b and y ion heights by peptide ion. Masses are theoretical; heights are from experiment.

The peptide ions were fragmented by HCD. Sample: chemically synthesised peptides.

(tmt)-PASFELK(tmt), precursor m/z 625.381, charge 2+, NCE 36
    923.540 / 410 <y6>
    874.487 / 520 <b6>
    852.503 / 760 <y5>
    765.471 / 490 <y4>
    761.403 / 1000 <b5>
    632.361 / 310 <b4>
    618.402 / 490 <y3>
    489.360 / 940 <y2>
    485.292 / 550 <b3>
    398.260 / 630 <b2>
    376.276 / 990 <y1>
    327.223 / 60 <b1>

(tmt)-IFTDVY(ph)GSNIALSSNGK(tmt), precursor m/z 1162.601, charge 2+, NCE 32
    1733.831 / 80 <y14>
    1618.804 / 140 <y13>
    1603.797 / 70 <b12>
    1519.735 / 110 <y12>
    1490.713 / 120 <b11>
    1419.676 / 90 <b10>
    1306.592 / 110 <b9>
    1276.706 / 150 <y11>
    1219.684 / 50 <y10>
    1132.652 / 110 <y9>
    1048.495 / 150 <b6>
    1018.609 / 110 <y8>
    905.525 / 440 <y7>
    834.488 / 310 <y6>
    805.466 / 360 <b5>
    721.404 / 670 <y5>
    706.397 / 1000 <b4>
    634.372 / 340 <y4>
    591.370 / 310 <b3>
    547.340 / 240 <y3>
    490.323 / 460 <b2>
    433.297 / 360 <y2>
    376.276 / 830 <y1>
    343.254 / 920 <b1>

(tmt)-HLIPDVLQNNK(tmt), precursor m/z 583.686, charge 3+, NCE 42
    1017.629 / 20 <b7>
    904.545 / 100 <b6>
    845.504 / 30 <y5>
    805.477 / 410 <b5>
    732.420 / 150 <y4>
    604.362 / 370 <y3>
    593.397 / 1000 <b3>
    490.319 / 280 <y2>
    480.313 / 990 <b2>
    403.242 / 100 <b5++>
    376.276 / 250 <y1>
    367.229 / 610 <b1>
    297.202 / 60 <b3++>
    240.660 / 30 <b2++>

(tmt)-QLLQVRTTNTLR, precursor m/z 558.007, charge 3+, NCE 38
    749.451 / 333 <b11++>
    712.456 / 333 <b4>
    705.389 / 333 <y6>
    692.909 / 500 <b10++>
    657.896 / 167 <y11++>
    642.385 / 500 <b9++>
    604.341 / 167 <y5>
    601.354 / 83 <y10++>
    584.397 / 500 <b3>
    503.294 / 83 <y4>
    484.316 / 167 <b6++>
    471.313 / 583 <b2>
    358.229 / 333 <b1>
    175.119 / 1000 <y1>

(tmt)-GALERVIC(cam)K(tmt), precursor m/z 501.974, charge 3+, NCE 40
    748.459 / 270 <y4>
    649.390 / 560 <y3>
    609.366 / 80 <y8++>
    600.355 / 410 <b4>
    564.823 / 30 <b8++>
    536.306 / 1000 <y2>
    517.305 / 70 <y6++>
    484.808 / 90 <b7++>
    471.313 / 720 <b3>
    452.784 / 220 <y5++>
    428.266 / 70 <b6++>
    378.732 / 310 <b5++>
    376.276 / 540 <y1>
    358.229 / 440 <b2>
    325.199 / 50 <y3++>
    287.192 / 120 <b1>
    268.657 / 30 <y2++>

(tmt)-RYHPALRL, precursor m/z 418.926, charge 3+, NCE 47
    869.499 / 56 <y7>
    686.394 / 222 <b3>
    569.377 / 889 <y5>
    549.335 / 278 <b2>
    472.324 / 1000 <y4>
    427.745 / 333 <b5++>
    401.287 / 222 <y3>
    392.227 / 611 <b4++>
    386.271 / 389 <b1>
    343.700 / 944 <b3++>
    288.203 / 667 <y2>
    193.639 / 889 <b1++>
    132.102 / 222 <y1>

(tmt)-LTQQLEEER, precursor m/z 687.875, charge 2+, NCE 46
    1032.496 / 60 <y8>
    942.546 / 40 <b6>
    931.448 / 30 <y7>
    813.503 / 80 <b5>
    803.389 / 30 <y6>
    700.419 / 450 <b4>
    675.331 / 80 <y5>
    572.361 / 500 <b3>
    562.247 / 50 <y4>
    444.302 / 430 <b2>
    433.204 / 200 <y3>
    343.254 / 480 <b1>
    304.162 / 580 <y2>
    175.119 / 1000 <y1>

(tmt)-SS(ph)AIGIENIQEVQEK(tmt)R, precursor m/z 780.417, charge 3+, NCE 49
    1258.732 / 30 <y8>
    1145.648 / 60 <y7>
    1017.589 / 60 <y6>
    888.546 / 120 <y5>
    838.427 / 40 <b6>
    789.478 / 90 <y4>
    725.343 / 210 <b5>
    668.322 / 120 <b4>
    661.419 / 20 <y3>
    629.869 / 30 <y8++>
    573.327 / 60 <y7++>
    555.238 / 40 <b3>
    532.377 / 310 <y2>
    484.201 / 80 <b2>
    444.777 / 90 <y5++>
    395.243 / 40 <y4++>
    331.213 / 60 <y3++>
    317.202 / 700 <b1>
    266.692 / 290 <y2++>
    175.119 / 1000 <y1>

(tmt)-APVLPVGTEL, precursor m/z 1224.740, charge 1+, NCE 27
    1093.646 / 90 <b9>
    964.603 / 60 <b8>
    924.540 / 210 <y9>
    863.555 / 50 <b7>
    806.534 / 160 <b6>
    728.419 / 90 <y7>
    707.465 / 30 <b5>
    615.335 / 320 <y6>
    610.413 / 1000 <b4>
    497.328 / 220 <b3>
    398.260 / 20 <b2>
    301.207 / 200 <b1>

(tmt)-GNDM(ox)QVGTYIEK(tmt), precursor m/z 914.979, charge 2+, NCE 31
    1453.683 / 260 <b11>
    1324.641 / 70 <b10>
    1313.697 / 280 <y9>
    1211.556 / 50 <b9>
    1166.662 / 80 <y8>
    1038.603 / 170 <y7>
    939.535 / 600 <y6>
    890.424 / 160 <b6>
    791.356 / 120 <b5>
    781.466 / 230 <y4>
    663.297 / 70 <b4>
    618.402 / 180 <y3>
    516.262 / 1000 <b3>
    505.318 / 300 <y2>
    401.235 / 60 <b2>
    376.276 / 600 <y1>

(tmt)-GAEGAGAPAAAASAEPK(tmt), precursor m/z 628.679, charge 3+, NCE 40
    1053.553 / 10 <b11>
    982.516 / 40 <b10>
    911.478 / 80 <b9>
    902.514 / 20 <y7>
    840.441 / 10 <b8>
    831.477 / 60 <y6>
    760.440 / 120 <y5>
    743.389 / 1000 <b7>
    672.351 / 410 <b6>
    615.330 / 70 <b5>
    602.371 / 90 <y3>
    544.293 / 50 <b4>
    487.271 / 40 <b3>
    473.328 / 990 <y2>
    376.276 / 200 <y1>
    358.229 / 30 <b2>
    287.192 / 10 <b1>
    237.168 / 30 <y2++>